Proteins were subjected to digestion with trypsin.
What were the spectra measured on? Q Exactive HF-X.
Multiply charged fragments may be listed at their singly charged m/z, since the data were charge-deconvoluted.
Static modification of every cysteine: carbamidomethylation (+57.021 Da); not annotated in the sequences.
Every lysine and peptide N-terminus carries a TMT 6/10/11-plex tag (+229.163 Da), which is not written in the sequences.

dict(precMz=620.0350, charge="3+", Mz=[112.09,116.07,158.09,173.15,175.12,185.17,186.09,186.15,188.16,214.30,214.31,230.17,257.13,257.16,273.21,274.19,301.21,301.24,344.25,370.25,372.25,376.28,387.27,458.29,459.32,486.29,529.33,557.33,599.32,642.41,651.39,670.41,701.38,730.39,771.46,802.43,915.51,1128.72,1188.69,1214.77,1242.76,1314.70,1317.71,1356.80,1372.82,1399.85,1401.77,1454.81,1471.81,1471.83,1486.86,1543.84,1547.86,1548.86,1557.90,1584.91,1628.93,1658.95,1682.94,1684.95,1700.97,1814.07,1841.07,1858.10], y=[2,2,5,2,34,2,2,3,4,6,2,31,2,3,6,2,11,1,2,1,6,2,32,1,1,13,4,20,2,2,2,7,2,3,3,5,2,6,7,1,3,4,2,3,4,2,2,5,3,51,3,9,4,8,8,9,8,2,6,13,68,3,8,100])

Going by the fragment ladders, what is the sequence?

The precursor m/z of 620.0350 at charge 3+ translates to a neutral mass of 1857.083 Da.

y ladder, starting at 19.018 for water plus a proton, read from the C-terminus:
y1 175.12: +156.10 = R
y2 274.19: +99.07 = V
y3 387.27: +113.08 = L/I
y? 730.39: +343.12 = a gap (residues unknown)
y? 1188.69: +458.30 = a mass that would fit K(+229.16) + T
y? 1372.82: +184.13 = a mass that would fit A + L/I
y? 1486.86: +114.04 = N
y? 1557.90: +71.04 = A
Last y ion to whole peptide (MH+): 300.19 = A with the terminal +229.16

The b series goes from the N-terminus, and its starting value is a proton (1.007):
b1 301.21: +300.20 = A with the terminal +229.16
b2 372.25: +71.04 = A
b3 486.29: +114.04 = N
b4 557.33: +71.04 = A
b5 670.41: +113.08 = L/I
b6 771.46: +101.05 = T
b7 1128.72: +357.26 = K(+229.16)
b8 1242.76: +114.04 = N
b9 1356.80: +114.04 = N
b10 1471.83: +115.03 = D
b11 1584.91: +113.08 = L/I
From: last b ion; to: whole peptide (MH+ - H2O); difference: 255.17 = a mass that would fit R + V

Match = AANAITKNNDLVR, mass (calc.) = 1857.084 Da. The steps do not tell L from I, so the letters chosen there are not shown by the ladders.

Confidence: confident
Fragment ions: imm R-NH3 112.09 | y1-NH3 158.09 | y1 175.12 | int(AN) 186.09 | intact tag 230.17 | int(ANA) 257.13 | y2-NH3 257.16 | a1 273.21 | y2 274.19 | b1 301.21 | a2 344.25 | y3-NH3 370.25 | b2 372.25 | y3 387.27 | a3 458.29 | int(TK) 459.32 | b3 486.29 | a4 529.33 | b4 557.33 | y5-NH3 599.32 | a5 642.41 | y9++ 651.39 | b5 670.41 | int(KNND) 701.38 | y6 730.39 | b6 771.46 | b7 1128.72 | y8 1188.69 | a8 1214.77 | b8 1242.76 | b9 1356.80 | y10 1372.82 | b10-NH3 1454.81 | b10 1471.83 | y11 1486.86 | y12 1557.90 | b11 1584.91 | precursor 1858.10